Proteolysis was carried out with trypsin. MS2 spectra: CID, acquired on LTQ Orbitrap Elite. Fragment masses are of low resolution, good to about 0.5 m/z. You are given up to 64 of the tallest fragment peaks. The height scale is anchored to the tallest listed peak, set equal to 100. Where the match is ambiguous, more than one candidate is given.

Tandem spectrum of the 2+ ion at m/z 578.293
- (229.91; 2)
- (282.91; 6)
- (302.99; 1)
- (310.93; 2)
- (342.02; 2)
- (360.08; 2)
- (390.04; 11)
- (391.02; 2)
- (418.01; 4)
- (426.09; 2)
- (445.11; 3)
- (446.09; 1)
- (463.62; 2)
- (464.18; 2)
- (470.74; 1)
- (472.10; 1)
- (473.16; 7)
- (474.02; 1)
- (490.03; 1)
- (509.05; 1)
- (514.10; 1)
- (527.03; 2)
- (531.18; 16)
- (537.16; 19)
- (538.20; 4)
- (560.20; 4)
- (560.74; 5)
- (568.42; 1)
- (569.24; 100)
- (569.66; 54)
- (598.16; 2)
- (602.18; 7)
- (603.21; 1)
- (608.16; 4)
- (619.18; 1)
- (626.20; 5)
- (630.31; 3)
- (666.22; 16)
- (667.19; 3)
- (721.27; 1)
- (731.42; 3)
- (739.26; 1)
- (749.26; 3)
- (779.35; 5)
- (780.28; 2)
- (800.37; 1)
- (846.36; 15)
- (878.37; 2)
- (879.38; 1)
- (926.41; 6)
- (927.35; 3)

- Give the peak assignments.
  y3+	390.04
y3+ isotope	391.02
b4-NH3+	473.16
b4-NH3+ isotope	474.02
y4+	537.16
y4+ isotope	538.20
precursor-H2O++	569.24
b5-NH3+	602.18
b5-NH3+ isotope	603.21
y5+	666.22
y5+ isotope	667.19
b6-NH3+	749.26
y6+	779.35
y6+ isotope	780.28
y7+	926.41
y7+ isotope	927.35

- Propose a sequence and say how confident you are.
  QTFLEFSQR 99%

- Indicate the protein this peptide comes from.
  Lytic murein transglycosylase (GR257_10130, A0A7K3VDJ3, Rhizobium leguminosarum), residues 88 to 96 (other genes whose proteins hold it: 18).